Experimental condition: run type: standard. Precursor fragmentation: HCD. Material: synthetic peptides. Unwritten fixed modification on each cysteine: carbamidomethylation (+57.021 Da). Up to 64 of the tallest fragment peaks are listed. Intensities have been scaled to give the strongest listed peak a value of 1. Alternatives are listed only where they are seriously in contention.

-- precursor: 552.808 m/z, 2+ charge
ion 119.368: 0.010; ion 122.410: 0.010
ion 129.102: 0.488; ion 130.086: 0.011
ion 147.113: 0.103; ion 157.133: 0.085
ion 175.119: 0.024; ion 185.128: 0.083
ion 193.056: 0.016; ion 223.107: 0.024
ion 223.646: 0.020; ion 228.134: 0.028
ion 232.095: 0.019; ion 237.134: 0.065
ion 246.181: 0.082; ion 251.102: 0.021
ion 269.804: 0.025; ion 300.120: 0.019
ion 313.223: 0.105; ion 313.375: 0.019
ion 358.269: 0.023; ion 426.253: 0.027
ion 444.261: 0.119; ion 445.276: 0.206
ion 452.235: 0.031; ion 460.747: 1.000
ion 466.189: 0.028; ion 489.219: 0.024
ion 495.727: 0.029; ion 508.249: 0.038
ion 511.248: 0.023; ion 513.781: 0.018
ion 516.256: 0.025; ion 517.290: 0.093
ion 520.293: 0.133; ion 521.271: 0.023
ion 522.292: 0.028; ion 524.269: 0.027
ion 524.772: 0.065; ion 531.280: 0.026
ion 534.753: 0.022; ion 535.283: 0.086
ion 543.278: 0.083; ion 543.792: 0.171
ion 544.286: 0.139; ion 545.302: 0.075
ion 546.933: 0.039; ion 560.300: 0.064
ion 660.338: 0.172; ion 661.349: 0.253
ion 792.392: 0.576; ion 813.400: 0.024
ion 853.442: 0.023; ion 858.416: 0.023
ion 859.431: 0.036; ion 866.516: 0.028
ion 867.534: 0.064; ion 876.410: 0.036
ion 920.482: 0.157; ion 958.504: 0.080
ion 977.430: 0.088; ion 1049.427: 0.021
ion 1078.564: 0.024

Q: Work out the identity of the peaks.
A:
147.113 y1
246.181 y2
445.276 y4
560.300 y5
661.349 y6
792.392 y7
920.482 y8
460.747 y8++
517.290 y9++
185.128 b2
313.223 b3
444.261 b4
545.302 b5
660.338 b6
859.431 b8
958.504 b9
129.102 y1-H2O
130.086 y1-NH3
543.278 y5-NH3
452.235 y8-NH3++
426.253 b4-H2O
157.133 a2
543.792 p-H2O++
544.286 p-NH3++
228.134 internal QV

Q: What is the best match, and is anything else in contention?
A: ALKMTDAQVK (prob. 0.99)

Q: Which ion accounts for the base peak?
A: That peak, m/z 460.747, is y8++: the last 8 residues (KMTDAQVK), charge 2+.

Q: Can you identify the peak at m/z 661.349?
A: m/z 661.349 is due to y6, that is, the last 6 residues (TDAQVK), charge 1+.

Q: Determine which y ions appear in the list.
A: y1, y2, y4, y5, y6, y7, y8 and y9.

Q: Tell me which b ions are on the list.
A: b2, b3, b4, b5, b6, b8 and b9.